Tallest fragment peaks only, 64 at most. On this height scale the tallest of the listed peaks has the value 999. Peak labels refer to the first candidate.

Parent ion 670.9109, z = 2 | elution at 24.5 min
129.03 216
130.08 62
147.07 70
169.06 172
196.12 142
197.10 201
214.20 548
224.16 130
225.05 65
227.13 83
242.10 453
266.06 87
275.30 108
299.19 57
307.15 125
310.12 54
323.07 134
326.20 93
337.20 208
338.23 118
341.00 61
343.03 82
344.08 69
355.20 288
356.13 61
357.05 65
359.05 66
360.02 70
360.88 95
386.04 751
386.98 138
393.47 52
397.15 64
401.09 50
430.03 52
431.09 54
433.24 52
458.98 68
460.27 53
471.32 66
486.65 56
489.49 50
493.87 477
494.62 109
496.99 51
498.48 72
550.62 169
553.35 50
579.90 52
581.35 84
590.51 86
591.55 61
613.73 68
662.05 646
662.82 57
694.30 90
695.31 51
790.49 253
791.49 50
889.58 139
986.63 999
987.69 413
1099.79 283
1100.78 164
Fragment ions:
* 986.63 = y9
* 662.05 = p-18(2+)
* 214.20 = a2
* 493.87 = y9(2+)
* 242.10 = b2
* 987.69 = y9 iso1
* 355.20 = b3
* 1099.79 = y10
* 790.49 = y7
* 129.03 = y1-18
* 337.20 = b3-18
* 550.62 = y10(2+)
* 1100.78 = y10 iso1
* 889.58 = y8
* 224.16 = b2-18
* 275.30 = y2
* 590.51 = y5
* 147.07 = y1
* 471.32 = y4-18
* 356.13 = b3 iso1
* 791.49 = y7 iso1
* 489.49 = y4
Top candidate: QILPVEATTIKK
ID confidence: firm, 99%
Mods: none | Formula: C61H109N15O18 | Calculated monoisotopic mass: 1339.8075 Da | Matched intensity: 59% | Bonds covered: 8 of 11 | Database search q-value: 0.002 | Protein: DUF4340 domain-containing protein (Ccel_0298, B8I5A5) | Position in protein: 181-192 | Precursor neutral mass: 1339.807 Da

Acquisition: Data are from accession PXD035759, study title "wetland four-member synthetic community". Recorded for this sample: organism: Ruminiclostridium cellulolyticum + Desulfovibrio vulgaris + Methanospirillum hungatei + Methanosaeta concilii; strain: H10 + Hildenborough + JF-1 + GP6; material: cells (quad-culture cell pellet); medium: modified VM medium with 10 g/L cellulose. Cleavage enzyme: trypsin. Instrument used: LTQ Orbitrap Elite. Fragmentation used: HCD. The fragment scans are low resolution (about ±0.5 m/z).